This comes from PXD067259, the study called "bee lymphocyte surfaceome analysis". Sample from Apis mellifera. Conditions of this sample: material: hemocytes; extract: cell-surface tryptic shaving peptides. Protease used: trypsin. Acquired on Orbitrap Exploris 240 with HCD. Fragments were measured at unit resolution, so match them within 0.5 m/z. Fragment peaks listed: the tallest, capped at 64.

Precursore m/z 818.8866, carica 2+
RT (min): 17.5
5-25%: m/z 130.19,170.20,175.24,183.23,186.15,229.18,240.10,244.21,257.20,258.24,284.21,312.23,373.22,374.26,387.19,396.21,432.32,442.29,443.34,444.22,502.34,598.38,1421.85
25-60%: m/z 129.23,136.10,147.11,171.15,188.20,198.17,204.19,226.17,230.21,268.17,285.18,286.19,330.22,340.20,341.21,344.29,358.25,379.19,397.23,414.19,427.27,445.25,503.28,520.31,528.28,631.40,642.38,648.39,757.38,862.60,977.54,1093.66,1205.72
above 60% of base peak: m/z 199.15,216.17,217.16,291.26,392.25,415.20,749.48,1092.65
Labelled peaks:
- y1, 147.11
- y2, 204.19
- y3, 291.26
- y4, 392.25
- y5, 520.31
- y6, 648.39
- y7, 749.48
- y8, 862.60
- y9, 977.54
- y10, 1092.65
- y11, 1205.72
- y13, 1421.85
- b2, 216.17
- b4, 432.32
- y1-H2O, 129.23
- y2-H2O, 186.15
- y5-H2O, 502.34
- b2-H2O, 198.17
- b2-NH3, 199.15
- b3-H2O, 285.18
- b3-NH3, 286.19
- b4-H2O, 414.19
- b4-NH3, 415.20
- b5-NH3, 528.28
- b6-H2O, 642.38
- b7-H2O, 757.38
- a2, 188.20
- y10 iso1, 1093.66
Proposed sequence: QSSEIDDLTQQTSGK, very strong, 99%
Elemental formula: C65H109N19O30 | Calculated monoisotopic mass: 1635.7588 Da | Precursor error: -0.1 ppm | Intensity explained: 54% | Backbone bonds with an ion: 12 of 14 | Cleavage: one end was not made by the enzyme | Order not shown by the fragments: Q1-S2, S3-E4